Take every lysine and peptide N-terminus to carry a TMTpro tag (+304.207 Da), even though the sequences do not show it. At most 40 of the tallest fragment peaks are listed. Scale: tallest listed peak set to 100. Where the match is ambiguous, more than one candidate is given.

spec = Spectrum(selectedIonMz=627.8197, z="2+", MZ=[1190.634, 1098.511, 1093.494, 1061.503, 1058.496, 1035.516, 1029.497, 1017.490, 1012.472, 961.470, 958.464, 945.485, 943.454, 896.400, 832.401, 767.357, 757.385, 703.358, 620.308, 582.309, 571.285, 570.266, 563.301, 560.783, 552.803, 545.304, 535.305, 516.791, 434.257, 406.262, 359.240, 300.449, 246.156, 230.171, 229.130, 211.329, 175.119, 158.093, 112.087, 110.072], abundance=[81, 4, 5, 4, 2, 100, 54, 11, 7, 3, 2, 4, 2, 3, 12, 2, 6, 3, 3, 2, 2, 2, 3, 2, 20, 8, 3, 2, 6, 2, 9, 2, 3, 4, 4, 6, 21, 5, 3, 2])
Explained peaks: 175.119 (y1 +R), 246.156 (y2 +A), 359.240 (y3 +L), 545.304 (y5 +GE), 434.257 (b1 +E), 563.301 (b2 +E), 767.357 (b4 +M[Oxidation]G), 896.400 (b5 +E), 158.093 (y1-NH3), 229.130 (y2-NH3), 757.385 (y7-CH4SO), 703.358 (b4-CH4SO), 832.401 (b5-CH4SO), 945.485 (b6-CH4SO), 406.262 (a1), 535.305 (a2), 112.087 (imm R-NH3)
Assignment: EEM[Oxidation]GELAR (confidence 99%)
Monoisotopic mass: 1253.6246 Da; Matched intensity: 23%; Source protein: Unconventional myosin-XVIIIa (MYO18A, Q92614); Protein's organism: Homo sapiens; Order taken from the database: none

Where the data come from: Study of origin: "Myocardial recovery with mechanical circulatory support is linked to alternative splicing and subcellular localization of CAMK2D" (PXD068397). Taxon: Homo sapiens. The digest was prepared with trypsin. What were the spectra measured on? Q Exactive HF-X. Fragment peaks have been charge-reduced to 1+ wherever their charge could be determined.